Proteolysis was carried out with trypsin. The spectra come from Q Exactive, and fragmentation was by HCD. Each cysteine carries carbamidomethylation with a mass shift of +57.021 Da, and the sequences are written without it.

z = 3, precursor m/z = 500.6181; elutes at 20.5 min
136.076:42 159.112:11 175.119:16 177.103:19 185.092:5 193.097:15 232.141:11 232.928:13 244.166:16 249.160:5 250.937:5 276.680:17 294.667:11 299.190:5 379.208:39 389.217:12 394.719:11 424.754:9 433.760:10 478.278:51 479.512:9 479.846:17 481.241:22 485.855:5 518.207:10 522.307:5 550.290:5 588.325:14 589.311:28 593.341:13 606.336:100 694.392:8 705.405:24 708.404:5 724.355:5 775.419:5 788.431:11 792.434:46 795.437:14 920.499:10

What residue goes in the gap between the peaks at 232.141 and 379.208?
The separation is 147.067, consistent with phenylalanine (F) at residue mass 147.068.

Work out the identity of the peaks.
175.119	y1 +R
232.141	y2 +G
379.208	y3 +F
478.278	y4 +V
606.336	y5 +Q
705.405	y6 +V
792.434	y7 +S
920.499	y8 +Q
185.092	b2 +PS
708.404	b7
795.437	b8 +S
589.311	y5-NH3
389.217	b8-H2O++

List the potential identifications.
PSKGPLQSVQVFGR [99%]